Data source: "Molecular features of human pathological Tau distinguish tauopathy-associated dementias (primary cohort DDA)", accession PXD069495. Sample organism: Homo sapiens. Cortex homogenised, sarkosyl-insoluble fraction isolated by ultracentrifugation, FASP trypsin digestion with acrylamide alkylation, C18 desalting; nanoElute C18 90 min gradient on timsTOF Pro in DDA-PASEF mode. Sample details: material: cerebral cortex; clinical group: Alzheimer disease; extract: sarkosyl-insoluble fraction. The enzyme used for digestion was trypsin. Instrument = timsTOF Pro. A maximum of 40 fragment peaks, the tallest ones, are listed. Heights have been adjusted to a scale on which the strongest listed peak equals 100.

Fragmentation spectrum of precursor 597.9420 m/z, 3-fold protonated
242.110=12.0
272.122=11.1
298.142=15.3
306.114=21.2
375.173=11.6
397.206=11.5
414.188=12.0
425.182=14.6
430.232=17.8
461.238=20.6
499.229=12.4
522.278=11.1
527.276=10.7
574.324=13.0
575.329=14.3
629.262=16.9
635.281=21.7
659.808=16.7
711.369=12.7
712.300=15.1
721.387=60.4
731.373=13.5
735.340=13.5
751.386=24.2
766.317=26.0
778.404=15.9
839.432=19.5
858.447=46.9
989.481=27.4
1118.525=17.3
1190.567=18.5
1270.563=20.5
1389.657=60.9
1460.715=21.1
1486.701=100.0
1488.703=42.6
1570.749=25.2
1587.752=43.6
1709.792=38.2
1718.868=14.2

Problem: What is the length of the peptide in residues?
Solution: 16 amino acid residues.

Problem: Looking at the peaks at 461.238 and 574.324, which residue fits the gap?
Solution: The separation is 113.086, consistent with leucine or isoleucine (L/I) at residue mass 113.084.

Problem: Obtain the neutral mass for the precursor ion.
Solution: Evaluating 3 × (m/z − 1.00728) gives 1790.804 Da.

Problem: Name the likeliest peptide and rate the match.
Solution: GM(ox)TPAEAEMHFLENAK (0.99)

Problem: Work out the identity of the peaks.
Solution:
461.24  y4
574.32  y5
721.39  y6
858.45  y7
989.48  y8
1118.53  y9
659.81  y11++
1389.66  y12
1486.70  y13
1587.75  y14
306.11  b3
735.34  y13-NH3++
1570.75  y14-NH3
272.12  internal AEA
298.14  internal PAE
629.26  internal PAEAEM

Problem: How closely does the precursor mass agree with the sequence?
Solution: Calculation gives m/z 597.9395, hence an error of +4.1 ppm.

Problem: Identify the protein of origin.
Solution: Band 4.1-like protein 3 (EPB41L3, Q9Y2J2), residues 276 to 291.

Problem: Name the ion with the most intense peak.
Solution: The peak at m/z 1486.701 is assigned to y13, which represents the last 13 residues (PAEAEMHFLENAK), charge 1+.